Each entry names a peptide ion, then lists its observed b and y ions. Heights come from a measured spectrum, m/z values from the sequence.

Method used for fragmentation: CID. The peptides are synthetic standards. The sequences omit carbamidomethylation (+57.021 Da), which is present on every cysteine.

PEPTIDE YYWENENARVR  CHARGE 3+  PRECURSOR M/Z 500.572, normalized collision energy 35
175.119 13 y1
251.166 3 y4++
274.187 2 y2
308.188 8 y5++
327.134 180 b2
429.731 70 y7++
494.252 197 y8++
513.213 20 b3
587.292 999 y9++
615.369 4 y5
642.256 14 b4
663.299 1 b10++
668.823 179 y10++
744.411 1 y6
756.299 13 b5
885.341 1 b6
999.384 1 b7

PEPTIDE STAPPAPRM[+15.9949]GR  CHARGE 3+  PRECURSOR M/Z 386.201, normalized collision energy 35
175.119 106 y1
189.087 121 b2
190.092 16 y3++
260.124 33 b3
268.142 2 y4++
316.668 13 y5++
352.187 35 y6++
357.177 68 b4
389.714 3 b8++
400.713 51 y7++
449.240 636 y8++
463.232 14 b9++
484.758 999 y9++
491.742 9 b10++
525.267 3 b6
622.320 1 b7
632.330 1 y5
800.420 1 y7

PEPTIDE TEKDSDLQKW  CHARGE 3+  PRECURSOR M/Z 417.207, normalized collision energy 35
167.100 9 y2++
180.100 3 b3++
205.097 325 y1
231.098 367 b2
231.129 367 y3++
237.613 24 b4++
281.129 34 b5++
287.671 504 y4++
333.192 213 y2
338.643 676 b6++
345.184 97 y5++
388.701 306 y6++
395.185 446 b7++
446.214 131 y7++
459.214 80 b8++
461.251 999 y3
474.219 81 b4
510.261 787 y8++
523.262 266 b9++
561.251 188 b5
574.335 657 y4
676.278 574 b6
689.362 38 y5
776.394 13 y6
789.362 50 b7
891.421 9 y7
917.421 50 b8

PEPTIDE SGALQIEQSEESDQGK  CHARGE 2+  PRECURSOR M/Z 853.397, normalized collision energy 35
329.182 90 b4
332.193 68 y3
440.188 165 y8++
447.220 81 y4
457.241 139 b5
504.217 1 y9++
534.252 254 y5
570.325 245 b6
625.281 1 y11++
663.294 216 y6
689.310 80 y12++
699.367 166 b7
745.852 167 y13++
781.371 43 y14++
792.337 226 y7
827.426 237 b8
879.369 511 y8
914.458 88 b9
1007.428 350 y9
1043.500 84 b10
1136.470 999 y10
1172.543 207 b11
1249.554 626 y11
1259.575 82 b12
1374.602 123 b13
1377.613 208 y12
1490.697 5 y13
1502.661 113 b14
1559.682 32 b15
1561.734 4 y14

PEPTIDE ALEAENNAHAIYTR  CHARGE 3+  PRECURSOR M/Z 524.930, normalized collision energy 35
175.119 1 y1
185.128 110 b2
276.167 1 y2
312.179 3 y5++
314.171 41 b3
380.709 10 y6++
385.208 21 b4
416.227 22 y7++
439.230 22 y3
473.249 17 y8++
475.720 5 b9++
511.239 5 b10++
514.251 20 b5
530.270 16 y9++
552.314 8 y4
567.781 7 b11++
594.791 135 y10++
623.351 12 y5
628.294 3 b6
630.310 453 y11++
649.312 1 b12++
694.831 999 y12++
699.836 4 b13++
742.337 2 b7
751.373 10 y13++
760.410 9 y6
813.374 1 b8
831.447 1 y7
945.490 1 y8
950.433 3 b9
1388.655 1 y12

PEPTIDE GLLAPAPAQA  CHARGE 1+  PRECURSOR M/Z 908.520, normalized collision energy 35
284.197 3 b3
289.151 5 y3
355.234 10 b4
386.203 517 y4
452.287 16 b5
457.241 23 y5
523.324 104 b6
554.293 999 y6
620.377 19 b7
625.330 318 y7
691.414 149 b8
738.414 80 y8
819.472 338 b9
851.499 3 y9

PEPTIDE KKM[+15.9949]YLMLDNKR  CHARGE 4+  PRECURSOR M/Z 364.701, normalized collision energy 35
129.102 28 b2++
135.416 1 b3+++
152.111 7 y2++
175.119 81 y1
178.099 15 y4+++
202.620 3 b3++
209.132 999 y3++
227.465 8 b5+++
257.197 7 b2
259.474 7 y6+++
266.646 10 y4++
271.145 3 b6+++
284.152 12 b4++
297.169 7 y7+++
303.214 75 y2
308.840 17 b7+++
323.188 119 y5++
340.694 60 b5++
347.182 20 b8+++
351.523 48 y8+++
385.196 7 b9+++
388.708 196 y6++
400.535 18 y9+++
404.233 11 b3
406.214 24 b6++
417.257 29 y3
443.234 49 y10+++
445.250 29 y7++
462.756 18 b7++
520.269 500 b8++
526.781 13 y8++
532.284 28 y4
567.296 3 b4
577.291 5 b9++
600.299 6 y9++
641.338 1 b10++
645.368 12 y5
664.347 3 y10++
680.380 4 b5
776.408 5 y6
811.420 1 b6
924.505 1 b7

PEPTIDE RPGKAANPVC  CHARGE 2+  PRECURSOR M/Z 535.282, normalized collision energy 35
179.048 84 y1
254.161 166 b2
278.117 18 y2
291.180 6 b6++
311.183 5 b3
348.201 4 b7++
375.170 256 y3
396.727 40 b8++
439.278 49 b4
446.262 999 b9++
457.232 50 y9++
489.213 35 y4
510.315 23 b5
581.352 58 b6
631.287 7 y6
695.395 322 b7
792.448 15 b8
816.403 81 y8
891.516 199 b9
913.456 29 y9